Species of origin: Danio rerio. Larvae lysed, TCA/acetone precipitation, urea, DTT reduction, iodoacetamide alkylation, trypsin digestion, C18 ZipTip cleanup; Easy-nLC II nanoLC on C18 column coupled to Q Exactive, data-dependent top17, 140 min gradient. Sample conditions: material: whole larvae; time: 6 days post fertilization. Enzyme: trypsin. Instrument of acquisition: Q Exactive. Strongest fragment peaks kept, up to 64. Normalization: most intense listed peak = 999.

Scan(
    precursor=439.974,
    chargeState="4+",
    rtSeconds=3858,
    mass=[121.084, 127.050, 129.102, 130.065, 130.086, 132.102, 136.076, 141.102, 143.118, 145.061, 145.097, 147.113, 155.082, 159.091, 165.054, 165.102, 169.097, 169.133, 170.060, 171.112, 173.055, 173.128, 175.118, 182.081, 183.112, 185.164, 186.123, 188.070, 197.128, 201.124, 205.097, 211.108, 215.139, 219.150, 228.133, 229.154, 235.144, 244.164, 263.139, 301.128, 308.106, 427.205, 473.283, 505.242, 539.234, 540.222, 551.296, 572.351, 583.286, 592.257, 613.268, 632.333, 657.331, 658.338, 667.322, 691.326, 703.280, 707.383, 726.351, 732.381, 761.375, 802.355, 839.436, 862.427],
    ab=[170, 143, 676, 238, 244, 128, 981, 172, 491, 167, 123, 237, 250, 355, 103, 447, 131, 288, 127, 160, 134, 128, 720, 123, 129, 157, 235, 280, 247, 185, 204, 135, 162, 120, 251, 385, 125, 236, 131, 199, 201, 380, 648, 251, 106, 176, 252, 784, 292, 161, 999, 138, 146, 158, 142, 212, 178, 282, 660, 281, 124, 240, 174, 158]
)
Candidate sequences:
1) VQAGYHYVILGEHDR (confident, 99%)
Modifications: none | Formula: C79H117N23O23 | Matched intensity: 29% | From protein: chymotrypsin (ctrl, Q66HW9) | Observed mass: 1755.867 Da | Stretches of unproven order: V1-Q2, A3-V8, G11-E12, H13-D14
What each peak is: 175.118 [y1], 427.205 [y3], 613.268 [y5], 205.097 [y5+++], 726.351 [y6], 839.436 [y7], 228.133 [b2], 211.108 [b2-NH3], 802.355 [b7-NH3], 657.331 [b12-NH3++], 136.076 [imm(Y)]